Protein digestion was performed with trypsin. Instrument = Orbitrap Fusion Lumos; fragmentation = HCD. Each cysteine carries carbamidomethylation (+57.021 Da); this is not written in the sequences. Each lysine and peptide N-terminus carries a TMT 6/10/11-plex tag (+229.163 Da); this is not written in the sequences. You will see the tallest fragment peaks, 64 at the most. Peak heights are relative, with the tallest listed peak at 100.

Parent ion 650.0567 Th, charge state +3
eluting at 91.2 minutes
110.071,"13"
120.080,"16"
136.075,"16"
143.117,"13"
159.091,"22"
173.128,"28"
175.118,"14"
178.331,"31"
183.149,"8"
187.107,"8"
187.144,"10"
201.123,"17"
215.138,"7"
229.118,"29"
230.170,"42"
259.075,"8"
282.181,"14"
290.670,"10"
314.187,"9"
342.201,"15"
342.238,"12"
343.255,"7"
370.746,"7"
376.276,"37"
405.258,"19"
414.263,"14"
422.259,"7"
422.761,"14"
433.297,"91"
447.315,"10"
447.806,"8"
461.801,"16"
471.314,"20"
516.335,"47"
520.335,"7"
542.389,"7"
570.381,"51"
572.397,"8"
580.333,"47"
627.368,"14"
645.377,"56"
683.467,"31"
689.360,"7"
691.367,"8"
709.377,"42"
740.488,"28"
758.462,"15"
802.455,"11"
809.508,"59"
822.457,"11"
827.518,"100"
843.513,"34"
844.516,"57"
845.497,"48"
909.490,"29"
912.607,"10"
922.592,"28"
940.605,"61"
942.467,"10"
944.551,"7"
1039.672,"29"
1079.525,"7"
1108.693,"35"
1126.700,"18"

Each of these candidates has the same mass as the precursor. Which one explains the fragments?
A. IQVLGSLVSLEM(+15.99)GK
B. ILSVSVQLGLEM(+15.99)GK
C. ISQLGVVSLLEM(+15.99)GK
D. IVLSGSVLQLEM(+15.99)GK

Pick A, IQVLGSLVSLEM(+15.99)GK. b and y ion matches: 16 for A, 8 for B, 9 for C and 8 for D.

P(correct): 99%
Peak identities:
| m/z | ion |
|---|---|
| 173.13 | internal-SL-CO |
| 187.11 | internal-VS |
| 201.12 | internal-SL |
| 230.17 | tag ion |
| 290.67 | y(3)^2 |
| 343.26 | b(1) |
| 376.28 | y(1) |
| 433.30 | y(2) |
| 471.31 | b(2) |
| 516.34 | y(3)-CH4SO |
| 542.39 | a(3) |
| 570.38 | b(3) |
| 580.33 | y(3) |
| 645.38 | y(4)-CH4SO |
| 683.47 | b(4) |
| 691.37 | y(4)-H2O |
| 709.38 | y(4) |
| 740.49 | b(5) |
| 758.46 | y(5)-CH4SO |
| 809.51 | b(6)-H2O |
| 822.46 | y(5) |
| 827.52 | b(6) |
| 845.50 | y(6)-CH4SO |
| 909.49 | y(6) |
| 912.61 | a(7) |
| 922.59 | b(7)-H2O |
| 940.61 | b(7) |
| 1039.67 | b(8) |
| 1108.69 | b(9)-H2O |
| 1126.70 | b(9) |